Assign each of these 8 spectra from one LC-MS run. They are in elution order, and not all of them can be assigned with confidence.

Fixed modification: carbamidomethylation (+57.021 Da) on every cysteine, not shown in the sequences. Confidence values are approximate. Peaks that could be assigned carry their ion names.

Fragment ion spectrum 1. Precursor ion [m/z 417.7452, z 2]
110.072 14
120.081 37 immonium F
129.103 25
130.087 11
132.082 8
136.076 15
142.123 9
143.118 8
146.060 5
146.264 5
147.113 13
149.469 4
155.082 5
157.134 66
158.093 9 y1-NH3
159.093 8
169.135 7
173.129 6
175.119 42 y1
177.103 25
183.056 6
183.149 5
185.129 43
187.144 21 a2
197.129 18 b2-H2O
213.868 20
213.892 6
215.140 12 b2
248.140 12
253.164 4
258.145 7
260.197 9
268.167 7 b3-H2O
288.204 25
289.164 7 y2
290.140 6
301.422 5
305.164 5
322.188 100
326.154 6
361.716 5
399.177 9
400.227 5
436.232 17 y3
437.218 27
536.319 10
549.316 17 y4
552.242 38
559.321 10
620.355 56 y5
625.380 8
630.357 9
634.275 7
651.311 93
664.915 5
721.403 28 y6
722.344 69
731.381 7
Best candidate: LTALFNR
Estimated confidence: high, 98%
Next best: none in contention
Mods: none | Precursor error: -0.1 ppm | Backbone bonds with an ion: 6 of 6 | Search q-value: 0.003 | Stretches of unproven order: none

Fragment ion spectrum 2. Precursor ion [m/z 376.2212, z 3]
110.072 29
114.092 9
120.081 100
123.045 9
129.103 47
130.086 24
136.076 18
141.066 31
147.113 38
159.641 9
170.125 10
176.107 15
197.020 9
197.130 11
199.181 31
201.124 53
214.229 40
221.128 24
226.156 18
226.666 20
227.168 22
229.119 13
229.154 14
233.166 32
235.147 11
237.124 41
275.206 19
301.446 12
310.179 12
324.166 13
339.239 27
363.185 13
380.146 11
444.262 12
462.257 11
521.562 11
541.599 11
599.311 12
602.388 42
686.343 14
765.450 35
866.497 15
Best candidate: unidentified

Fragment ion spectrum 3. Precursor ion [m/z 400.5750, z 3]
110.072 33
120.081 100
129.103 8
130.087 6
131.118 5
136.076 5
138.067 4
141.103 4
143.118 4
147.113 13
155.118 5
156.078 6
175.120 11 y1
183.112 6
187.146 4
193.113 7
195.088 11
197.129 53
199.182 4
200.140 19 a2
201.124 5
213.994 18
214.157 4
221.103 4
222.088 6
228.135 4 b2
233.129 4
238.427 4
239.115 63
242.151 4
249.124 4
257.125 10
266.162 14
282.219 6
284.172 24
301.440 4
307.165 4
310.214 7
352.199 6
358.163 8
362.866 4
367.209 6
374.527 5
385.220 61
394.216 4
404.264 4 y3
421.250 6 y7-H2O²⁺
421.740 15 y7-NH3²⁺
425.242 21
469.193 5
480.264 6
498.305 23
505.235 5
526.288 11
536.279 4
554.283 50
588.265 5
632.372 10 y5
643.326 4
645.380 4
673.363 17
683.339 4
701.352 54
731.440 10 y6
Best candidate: NLLQVDLTKR
Estimated confidence: low, 40%
Next best: none in contention

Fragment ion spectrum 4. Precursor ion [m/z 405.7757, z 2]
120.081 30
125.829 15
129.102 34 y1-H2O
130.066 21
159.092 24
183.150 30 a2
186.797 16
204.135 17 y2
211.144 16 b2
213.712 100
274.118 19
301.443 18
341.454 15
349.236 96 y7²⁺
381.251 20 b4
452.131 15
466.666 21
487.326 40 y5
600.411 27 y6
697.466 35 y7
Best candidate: IPIGLLGK
Estimated confidence: fairly high, 90%
Next best: none in contention
Mods: none | Precursor error: -0.8 ppm | Backbone bonds with an ion: 5 of 7 | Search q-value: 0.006 | Stretches of unproven order: G7-K8

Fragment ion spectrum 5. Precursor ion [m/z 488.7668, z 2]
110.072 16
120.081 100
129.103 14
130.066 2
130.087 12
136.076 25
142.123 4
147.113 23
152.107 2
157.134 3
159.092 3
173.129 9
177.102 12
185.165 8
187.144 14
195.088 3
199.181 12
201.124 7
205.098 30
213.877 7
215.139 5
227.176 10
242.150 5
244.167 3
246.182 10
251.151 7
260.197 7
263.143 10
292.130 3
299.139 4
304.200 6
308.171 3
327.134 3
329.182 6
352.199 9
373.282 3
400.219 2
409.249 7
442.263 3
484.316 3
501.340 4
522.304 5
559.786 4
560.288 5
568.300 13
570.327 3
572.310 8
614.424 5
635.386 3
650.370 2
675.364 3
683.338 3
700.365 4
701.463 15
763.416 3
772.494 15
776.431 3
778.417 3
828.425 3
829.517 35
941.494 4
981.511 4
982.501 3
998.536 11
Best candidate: none found
Several fragments fit a peptide of similar m/z: LTLHGLQQYYVK (3+, m/z 488.27): 147.113 [y1], 215.139 [b2], 246.182 [y2], 522.304 [b5], 572.310 [y4], 635.386 [b6], 700.365 [y5], 828.425 [y6], 998.536 [y8]

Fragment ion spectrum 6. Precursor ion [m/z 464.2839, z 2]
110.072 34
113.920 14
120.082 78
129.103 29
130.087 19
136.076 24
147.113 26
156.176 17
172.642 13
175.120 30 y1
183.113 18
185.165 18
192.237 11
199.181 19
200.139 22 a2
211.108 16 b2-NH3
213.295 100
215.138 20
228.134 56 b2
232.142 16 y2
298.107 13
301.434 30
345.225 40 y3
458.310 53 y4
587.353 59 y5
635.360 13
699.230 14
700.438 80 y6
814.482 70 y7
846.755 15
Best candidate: INLEILGR
Estimated confidence: high, 99%
Next best: none in contention
Mods: none | Precursor error: -1.8 ppm | Backbone bonds with an ion: 7 of 7 | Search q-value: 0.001 | Stretches of unproven order: none

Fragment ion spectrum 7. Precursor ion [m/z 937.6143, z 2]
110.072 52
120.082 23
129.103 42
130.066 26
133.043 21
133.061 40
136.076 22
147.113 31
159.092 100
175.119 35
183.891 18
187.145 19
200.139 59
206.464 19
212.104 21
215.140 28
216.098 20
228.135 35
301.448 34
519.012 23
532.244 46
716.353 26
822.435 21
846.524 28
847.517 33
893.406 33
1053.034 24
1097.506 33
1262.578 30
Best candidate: no peptide assigned

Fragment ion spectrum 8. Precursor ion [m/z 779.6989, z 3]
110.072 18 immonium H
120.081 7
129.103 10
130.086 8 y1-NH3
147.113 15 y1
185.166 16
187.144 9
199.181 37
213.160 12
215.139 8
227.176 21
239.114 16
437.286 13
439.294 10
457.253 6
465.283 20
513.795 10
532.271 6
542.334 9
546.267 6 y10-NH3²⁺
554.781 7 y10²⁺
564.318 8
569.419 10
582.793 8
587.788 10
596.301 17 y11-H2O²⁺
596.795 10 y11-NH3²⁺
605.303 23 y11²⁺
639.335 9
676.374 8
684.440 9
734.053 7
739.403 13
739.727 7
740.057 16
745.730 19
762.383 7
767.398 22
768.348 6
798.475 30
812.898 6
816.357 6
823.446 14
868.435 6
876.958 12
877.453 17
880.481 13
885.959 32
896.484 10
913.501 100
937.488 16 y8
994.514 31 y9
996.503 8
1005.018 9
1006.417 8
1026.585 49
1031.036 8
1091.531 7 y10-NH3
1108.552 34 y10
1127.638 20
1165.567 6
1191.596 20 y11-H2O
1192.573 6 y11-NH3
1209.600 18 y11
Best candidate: SDYPNGSVNGHTNGVM(ox)SSEKIK
Estimated confidence: low, 60%
Next best: none in contention

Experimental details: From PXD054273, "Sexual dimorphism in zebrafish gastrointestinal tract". Origin (species): Danio rerio. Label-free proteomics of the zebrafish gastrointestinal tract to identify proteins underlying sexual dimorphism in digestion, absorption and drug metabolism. GI tract homogenized in 1% SDS with sonication; proteins run ~2 cm into 12% SDS-PAGE, in-gel reduction, alkylation and trypsin digestion; peptides extracted with formic acid/acetonitrile; label-free LC-MS/MS on Q Exactive HF. Experimental condition: material: gastrointestinal tract. Digestion enzyme: trypsin. Which instrument and fragmentation? Q Exactive HF and HCD.